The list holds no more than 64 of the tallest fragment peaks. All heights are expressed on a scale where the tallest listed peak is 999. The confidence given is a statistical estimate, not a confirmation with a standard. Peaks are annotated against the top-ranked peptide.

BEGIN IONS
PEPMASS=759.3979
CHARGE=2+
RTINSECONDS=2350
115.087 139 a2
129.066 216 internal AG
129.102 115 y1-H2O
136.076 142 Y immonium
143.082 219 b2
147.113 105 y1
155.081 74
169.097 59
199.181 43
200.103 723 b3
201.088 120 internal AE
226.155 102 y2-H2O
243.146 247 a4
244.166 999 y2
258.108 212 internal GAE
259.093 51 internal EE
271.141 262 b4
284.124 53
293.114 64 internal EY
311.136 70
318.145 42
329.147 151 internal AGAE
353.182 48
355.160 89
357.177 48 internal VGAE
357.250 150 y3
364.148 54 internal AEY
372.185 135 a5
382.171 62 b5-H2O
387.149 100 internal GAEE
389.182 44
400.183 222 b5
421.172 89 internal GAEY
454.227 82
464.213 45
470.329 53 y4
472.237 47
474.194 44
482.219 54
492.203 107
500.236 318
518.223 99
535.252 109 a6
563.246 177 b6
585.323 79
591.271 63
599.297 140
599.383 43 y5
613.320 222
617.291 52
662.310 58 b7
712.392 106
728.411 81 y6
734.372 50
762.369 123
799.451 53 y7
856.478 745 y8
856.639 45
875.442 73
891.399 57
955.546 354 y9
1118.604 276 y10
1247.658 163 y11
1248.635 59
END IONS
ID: AAGAEYVGAEELIPK
Confidence in the match: very strong, 99%
Other possibilities: none
PTMs: none; Error: +2.6 ppm; Cleavages seen: 13 of 14; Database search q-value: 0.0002; Species: Anaerostipes caccae

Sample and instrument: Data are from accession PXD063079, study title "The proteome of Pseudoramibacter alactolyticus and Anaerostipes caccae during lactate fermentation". The study's record names Anaerostipes caccae and Pseudoramibacter alactolyticus. Recorded for this sample: material: cells; time: mid-exponential phase. The digestion used trypsin. Fragment spectra were generated by HCD and measured on Q Exactive.